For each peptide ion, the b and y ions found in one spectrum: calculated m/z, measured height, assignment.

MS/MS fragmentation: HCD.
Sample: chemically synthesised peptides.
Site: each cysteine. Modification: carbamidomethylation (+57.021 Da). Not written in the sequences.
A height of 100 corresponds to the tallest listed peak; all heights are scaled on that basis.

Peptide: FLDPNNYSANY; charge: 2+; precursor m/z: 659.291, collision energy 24
-----
mz = 182.081; abundance = 100.0; ion = y1
mz = 261.160; abundance = 23.0; ion = b2
mz = 296.124; abundance = 86.0; ion = y2
mz = 367.161; abundance = 17.0; ion = y3
mz = 376.187; abundance = 54.0; ion = b3
mz = 454.193; abundance = 36.0; ion = y4
mz = 587.282; abundance = 12.0; ion = b5
mz = 617.257; abundance = 25.0; ion = y5
mz = 701.325; abundance = 55.0; ion = b6
mz = 864.389; abundance = 71.0; ion = b7
mz = 942.395; abundance = 24.0; ion = y8
mz = 951.421; abundance = 25.0; ion = b8
mz = 1022.458; abundance = 35.0; ion = b9
mz = 1057.422; abundance = 7.0; ion = y9
mz = 1136.501; abundance = 37.0; ion = b10
-----

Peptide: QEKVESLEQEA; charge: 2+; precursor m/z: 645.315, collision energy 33
-----
mz = 219.098; abundance = 30.3; ion = y2
mz = 258.108; abundance = 100.0; ion = b2
mz = 347.156; abundance = 16.1; ion = y3
mz = 386.203; abundance = 46.4; ion = b3
mz = 472.240; abundance = 19.6; ion = b8++
mz = 485.272; abundance = 32.2; ion = b4
mz = 614.314; abundance = 30.3; ion = b5
mz = 701.346; abundance = 16.1; ion = b6
mz = 814.430; abundance = 32.2; ion = b7
mz = 943.473; abundance = 33.9; ion = b8
mz = 1032.521; abundance = 7.1; ion = y9
mz = 1071.532; abundance = 14.3; ion = b9
-----

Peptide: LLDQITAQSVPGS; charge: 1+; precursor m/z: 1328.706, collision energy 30
-----
mz = 227.175; abundance = 25.0; ion = b2
mz = 260.124; abundance = 25.0; ion = y3
mz = 342.202; abundance = 23.0; ion = b3
mz = 470.261; abundance = 100.0; ion = b4
mz = 583.345; abundance = 61.0; ion = b5
mz = 684.393; abundance = 32.0; ion = b6
mz = 755.430; abundance = 39.0; ion = b7
mz = 883.488; abundance = 26.0; ion = b8
mz = 970.520; abundance = 14.0; ion = b9
-----

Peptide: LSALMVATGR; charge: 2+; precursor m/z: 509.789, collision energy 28
-----
mz = 175.119; abundance = 2.0; ion = y1
mz = 201.123; abundance = 25.0; ion = b2
mz = 232.140; abundance = 5.0; ion = y2
mz = 272.160; abundance = 38.0; ion = b3
mz = 317.671; abundance = 4.0; ion = y6++
mz = 333.188; abundance = 13.0; ion = y3
mz = 374.213; abundance = 3.0; ion = y7++
mz = 385.245; abundance = 15.0; ion = b4
mz = 404.225; abundance = 50.0; ion = y4
mz = 409.731; abundance = 2.0; ion = y8++
mz = 453.247; abundance = 1.0; ion = y9++
mz = 503.294; abundance = 76.0; ion = y5
mz = 516.285; abundance = 8.0; ion = b5
mz = 615.353; abundance = 3.0; ion = b6
mz = 634.334; abundance = 100.0; ion = y6
mz = 747.418; abundance = 32.0; ion = y7
mz = 818.455; abundance = 40.0; ion = y8
mz = 905.487; abundance = 22.0; ion = y9
-----

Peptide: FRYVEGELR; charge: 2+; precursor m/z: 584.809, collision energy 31
-----
mz = 175.119; abundance = 33.3; ion = y1
mz = 288.203; abundance = 100.0; ion = y2
mz = 304.177; abundance = 16.7; ion = b2
mz = 474.267; abundance = 16.7; ion = y4
mz = 603.310; abundance = 16.7; ion = y5
mz = 695.351; abundance = 16.7; ion = b5
mz = 702.378; abundance = 16.7; ion = y6
mz = 865.441; abundance = 33.3; ion = y7
mz = 881.415; abundance = 75.0; ion = b7
mz = 994.499; abundance = 8.3; ion = b8
-----

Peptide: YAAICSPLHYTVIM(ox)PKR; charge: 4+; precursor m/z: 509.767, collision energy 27
-----
mz = 175.119; abundance = 4.0; ion = y1
mz = 235.108; abundance = 51.0; ion = b2
mz = 306.145; abundance = 18.0; ion = b3
mz = 330.697; abundance = 3.0; ion = y5++
mz = 387.546; abundance = 3.0; ion = y9+++
mz = 400.267; abundance = 10.0; ion = y3
mz = 419.229; abundance = 2.0; ion = b4
mz = 457.592; abundance = 5.0; ion = y11+++
mz = 486.603; abundance = 7.0; ion = y12+++
mz = 512.286; abundance = 5.0; ion = y8++
mz = 539.946; abundance = 46.0; ion = y13+++
mz = 547.302; abundance = 7.0; ion = y4
mz = 577.641; abundance = 31.0; ion = y14+++
mz = 580.816; abundance = 9.0; ion = y9++
mz = 601.320; abundance = 41.0; ion = y15+++
mz = 624.999; abundance = 14.0; ion = y16+++
mz = 637.358; abundance = 2.0; ion = y10++
mz = 660.386; abundance = 6.0; ion = y5
mz = 685.884; abundance = 31.0; ion = y11++
mz = 729.400; abundance = 41.0; ion = y12++
mz = 759.455; abundance = 3.0; ion = y6
mz = 809.416; abundance = 100.0; ion = y13++
mz = 860.502; abundance = 5.0; ion = y7
mz = 865.958; abundance = 9.0; ion = y14++
mz = 901.476; abundance = 1.0; ion = y15++
mz = 1023.566; abundance = 4.0; ion = y8
mz = 1160.625; abundance = 1.0; ion = y9
-----

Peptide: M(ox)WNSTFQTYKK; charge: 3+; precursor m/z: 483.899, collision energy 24
-----
mz = 147.113; abundance = 11.0; ion = y1
mz = 270.163; abundance = 5.0; ion = y4++
mz = 275.208; abundance = 7.0; ion = y2
mz = 334.122; abundance = 19.0; ion = b2
mz = 334.192; abundance = 8.0; ion = y5++
mz = 407.727; abundance = 19.0; ion = y6++
mz = 438.271; abundance = 13.0; ion = y3
mz = 448.165; abundance = 9.0; ion = b3
mz = 458.250; abundance = 10.0; ion = y7++
mz = 501.766; abundance = 36.0; ion = y8++
mz = 535.197; abundance = 6.0; ion = b4
mz = 539.319; abundance = 49.0; ion = y4
mz = 558.788; abundance = 100.0; ion = y9++
mz = 636.245; abundance = 10.0; ion = b5
mz = 651.828; abundance = 36.0; ion = y10++
mz = 667.377; abundance = 35.0; ion = y5
mz = 783.313; abundance = 2.0; ion = b6
mz = 814.446; abundance = 15.0; ion = y6
mz = 915.493; abundance = 4.0; ion = y7
mz = 1002.525; abundance = 3.0; ion = y8
-----